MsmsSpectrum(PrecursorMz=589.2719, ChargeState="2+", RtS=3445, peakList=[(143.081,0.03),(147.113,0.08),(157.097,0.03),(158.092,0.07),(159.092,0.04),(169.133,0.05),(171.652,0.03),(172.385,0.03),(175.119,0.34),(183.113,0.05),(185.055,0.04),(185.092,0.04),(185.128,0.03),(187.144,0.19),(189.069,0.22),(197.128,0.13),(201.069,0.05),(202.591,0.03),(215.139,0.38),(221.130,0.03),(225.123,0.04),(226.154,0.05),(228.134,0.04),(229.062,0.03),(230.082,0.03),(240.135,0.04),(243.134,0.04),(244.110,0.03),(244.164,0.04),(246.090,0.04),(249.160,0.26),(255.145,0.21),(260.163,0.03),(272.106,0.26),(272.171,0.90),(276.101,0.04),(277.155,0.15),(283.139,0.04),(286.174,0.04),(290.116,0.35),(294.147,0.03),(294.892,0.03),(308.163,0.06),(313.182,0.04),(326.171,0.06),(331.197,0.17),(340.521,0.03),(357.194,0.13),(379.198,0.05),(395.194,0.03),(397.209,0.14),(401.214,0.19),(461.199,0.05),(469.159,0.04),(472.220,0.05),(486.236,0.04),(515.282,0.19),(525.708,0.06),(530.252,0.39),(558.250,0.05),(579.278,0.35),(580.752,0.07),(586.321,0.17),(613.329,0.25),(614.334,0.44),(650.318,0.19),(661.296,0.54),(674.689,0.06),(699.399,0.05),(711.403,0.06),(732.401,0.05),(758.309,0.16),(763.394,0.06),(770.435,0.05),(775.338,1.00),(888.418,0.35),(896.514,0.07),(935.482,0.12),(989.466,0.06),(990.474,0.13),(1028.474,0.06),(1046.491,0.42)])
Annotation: y(1) 175.119; y(2) 272.171; y(3) 401.214; y(4) 530.252; y(5) 661.296; y(6) 775.338; y(7) 888.418; y(8) 989.466; y(9) 1046.491; b(2) 189.069; b(3) 290.116; y(1)-NH3 158.092; y(2)-NH3 255.145; y(6)-NH3 758.309; y(8)-H2O^2 486.236; y(9)-H2O 1028.474; b(3)-H2O 272.106; p-NH3^2 580.752; int. TL-CO 187.144; int. TL-H2O 197.128; int. TL 215.139; int. LN 228.134; int. NM 246.090
Proposed peptide: MGTLNMEEPR 0.99
Calculated monoisotopic mass: 1176.5267 Da | Error: +2.1 ppm | Intensity explained: 58% | Cleavages seen: 9 of 9 | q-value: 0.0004 | Neutral mass: 1176.529 Da

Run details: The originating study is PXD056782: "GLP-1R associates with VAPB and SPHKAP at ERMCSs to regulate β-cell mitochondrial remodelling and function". The sample was prepared from Rattus norvegicus. The sample: material: beta cell line (insulinoma cells); extract: anti-FLAG co-immunoprecipitate, on-bead tryptic digest. Enzyme used for proteolysis: trypsin. Fragmentation: HCD; instrument: Q Exactive.